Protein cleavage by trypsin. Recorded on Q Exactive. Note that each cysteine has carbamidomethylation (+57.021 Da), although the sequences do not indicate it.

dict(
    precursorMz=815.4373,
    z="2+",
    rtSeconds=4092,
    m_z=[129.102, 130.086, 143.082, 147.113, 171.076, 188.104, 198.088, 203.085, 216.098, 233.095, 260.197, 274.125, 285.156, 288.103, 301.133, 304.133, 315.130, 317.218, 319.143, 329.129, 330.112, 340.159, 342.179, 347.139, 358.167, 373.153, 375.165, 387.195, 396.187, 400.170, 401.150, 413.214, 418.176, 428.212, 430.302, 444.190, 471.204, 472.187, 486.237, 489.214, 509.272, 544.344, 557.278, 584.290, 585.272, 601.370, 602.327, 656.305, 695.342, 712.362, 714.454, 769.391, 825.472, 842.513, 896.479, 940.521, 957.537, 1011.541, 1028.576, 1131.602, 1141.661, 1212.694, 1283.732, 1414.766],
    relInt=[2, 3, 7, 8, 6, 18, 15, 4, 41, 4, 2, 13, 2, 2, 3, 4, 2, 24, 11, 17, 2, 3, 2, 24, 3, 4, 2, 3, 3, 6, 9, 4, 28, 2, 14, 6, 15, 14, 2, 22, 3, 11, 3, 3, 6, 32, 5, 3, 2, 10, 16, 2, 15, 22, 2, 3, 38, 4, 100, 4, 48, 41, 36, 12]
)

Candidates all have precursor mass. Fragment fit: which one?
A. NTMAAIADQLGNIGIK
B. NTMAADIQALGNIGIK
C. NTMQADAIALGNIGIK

Answer: A
Matching the b and y ions to the spectrum gives 18 for A, 15 for B and 11 for C.

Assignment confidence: 99%
Assignments:
- 1028.576: y10
- 1141.661: y11
- 216.098: b2
- 1212.694: y12
- 957.537: y9
- 1283.732: y13
- 601.370: y6
- 418.176: b4
- 347.139: b3
- 317.218: y3
- 842.513: y8
- 489.214: b5
- 188.104: a2
- 329.129: b3-H2O
- 714.454: y7
- 198.088: b2-H2O
- 471.204: b5-H2O
- 472.187: b5-NH3
- 430.302: y4
- 1414.766: y14
- 544.344: y5
- 319.143: a3
- 401.150: b4-NH3
- 147.113: y1
- 143.082: internal AA
- 585.272: b6-NH3
- 400.170: b4-H2O
- 413.214: internal QLGN
- 203.085: internal MA
- 304.133: internal TMA
- 233.095: internal TM
- 1011.541: y10-NH3
- 584.290: b6-H2O
- 656.305: b7-NH3
- 940.521: y9-NH3
- 130.086: y1-NH3
- 330.112: b3-NH3
- 342.179: internal GNIG
- 285.156: internal LGN
- 260.197: y2
- 428.212: internal IADQ
- 315.130: internal ADQ
- 129.102: y1-H2O